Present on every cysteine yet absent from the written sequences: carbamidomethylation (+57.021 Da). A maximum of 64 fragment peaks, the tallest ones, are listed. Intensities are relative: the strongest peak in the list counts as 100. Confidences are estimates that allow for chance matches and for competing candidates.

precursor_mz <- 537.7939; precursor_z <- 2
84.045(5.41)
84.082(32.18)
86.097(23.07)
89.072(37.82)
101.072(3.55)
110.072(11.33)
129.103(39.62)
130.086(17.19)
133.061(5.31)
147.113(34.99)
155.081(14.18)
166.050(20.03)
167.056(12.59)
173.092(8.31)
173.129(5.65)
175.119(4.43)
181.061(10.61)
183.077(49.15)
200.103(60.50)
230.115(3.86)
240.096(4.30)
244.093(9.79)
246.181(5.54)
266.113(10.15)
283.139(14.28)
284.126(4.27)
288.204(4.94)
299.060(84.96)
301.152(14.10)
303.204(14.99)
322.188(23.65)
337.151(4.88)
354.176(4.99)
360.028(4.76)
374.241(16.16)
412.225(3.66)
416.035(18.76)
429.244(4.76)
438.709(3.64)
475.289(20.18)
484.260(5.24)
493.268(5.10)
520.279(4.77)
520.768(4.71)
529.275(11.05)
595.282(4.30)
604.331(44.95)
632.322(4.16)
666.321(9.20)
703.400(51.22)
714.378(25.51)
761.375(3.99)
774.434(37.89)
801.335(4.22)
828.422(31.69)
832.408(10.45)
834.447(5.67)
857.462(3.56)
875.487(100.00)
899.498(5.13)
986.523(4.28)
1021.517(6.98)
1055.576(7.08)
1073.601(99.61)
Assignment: AQTAVETAGVK
Confidence: firm
Modified residues: none | Formula: C45H79N13O17 | Calculated mass: 1073.5717 Da | Mass error: +1.4 ppm | Intensity explained: 53% | Backbone bonds with an ion: 9 of 10 | Order not shown by the fragments: A1-Q2
What each peak is:
m/z 84.045: immonium E-H2O
m/z 84.082: immonium K-NH3
m/z 101.072: immonium Q
m/z 129.103: y1-H2O
m/z 130.086: y1-NH3
m/z 147.113: y1
m/z 155.081: TA-H2O internal
m/z 173.092: TA internal
m/z 183.077: b2-NH3
m/z 200.103: b2
m/z 230.115: QT internal
m/z 246.181: y2
m/z 283.139: b3-H2O
m/z 284.126: b3-NH3
m/z 301.152: b3
m/z 303.204: y3
m/z 354.176: b4-H2O
m/z 374.241: y4
m/z 429.244: y9-H2O++
m/z 475.289: y5
m/z 493.268: y10-H2O++
m/z 604.331: y6
m/z 703.400: y7
m/z 774.434: y8
m/z 875.487: y9
m/z 986.523: y10-NH3

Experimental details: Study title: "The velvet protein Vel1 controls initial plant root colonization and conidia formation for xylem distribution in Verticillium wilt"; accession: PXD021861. Sample source (organism): Verticillium dahliae JR2. Sample conditions: strain: JR2; material: mycelium; medium: potato dextrose medium; time: 72 h growth; extract: GFP-Trap affinity pull-down. Enzyme used for proteolysis: trypsin. MS used: Q Exactive HF. Fragment peaks have been charge-reduced to 1+ wherever their charge could be determined.